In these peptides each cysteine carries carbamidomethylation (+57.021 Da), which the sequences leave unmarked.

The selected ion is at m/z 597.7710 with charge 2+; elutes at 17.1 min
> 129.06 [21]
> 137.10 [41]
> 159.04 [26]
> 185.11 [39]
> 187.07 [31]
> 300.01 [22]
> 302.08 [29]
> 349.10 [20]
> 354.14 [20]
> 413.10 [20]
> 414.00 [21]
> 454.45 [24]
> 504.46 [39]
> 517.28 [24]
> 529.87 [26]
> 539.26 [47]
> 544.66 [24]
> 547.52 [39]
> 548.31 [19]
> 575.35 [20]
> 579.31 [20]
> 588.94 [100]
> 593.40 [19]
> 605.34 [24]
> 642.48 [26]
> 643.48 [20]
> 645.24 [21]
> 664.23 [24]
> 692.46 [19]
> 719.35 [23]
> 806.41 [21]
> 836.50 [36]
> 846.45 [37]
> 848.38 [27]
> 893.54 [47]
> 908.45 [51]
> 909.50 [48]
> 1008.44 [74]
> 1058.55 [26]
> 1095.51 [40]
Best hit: VSDGGSSSTDFK[Label:13C(6)15N(2)] (0.99)
Modified residues: a heavy SILAC label on K12
Molecular formula: C42[13C]6H75N11[15N]2O22
Precursor error: -1.4 ppm
Protein match: E3 ubiquitin-protein ligase HUWE1 (HUWE1, Q7Z6Z7)
Residues: 3559-3570
Taxon: Homo sapiens
Precursor neutral mass: 1193.527 Da
Order taken from the database: G5-S6, S8-K12
Assignments: 137.10 = y1-H2O, 159.04 = a2, 187.07 = b2, 302.08 = b3, 588.94 = precursor-H2O²⁺, 605.34 = y5, 692.46 = y6, 836.50 = y8, 893.54 = y9, 1008.44 = y10, 1095.51 = y11

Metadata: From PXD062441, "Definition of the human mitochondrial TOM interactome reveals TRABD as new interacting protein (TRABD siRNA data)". The sample comes from Homo sapiens. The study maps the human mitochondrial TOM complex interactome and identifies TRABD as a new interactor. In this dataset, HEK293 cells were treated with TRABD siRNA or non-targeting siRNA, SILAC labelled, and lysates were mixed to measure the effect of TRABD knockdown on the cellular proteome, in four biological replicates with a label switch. The sample: strain: HEK293 Flp-In T-REx; material: whole cell lysate; medium: SILAC DMEM high glucose with 10% dialyzed FBS; time: 72 h after siRNA transfection; silac mix: TRABD siRNA versus non-targeting siRNA. Proteins were proteolysed with trypsin. The measurements used Orbitrap Ascend as the mass spectrometer and HCD for fragmentation. MS2 resolution: low (0.5 m/z tolerance).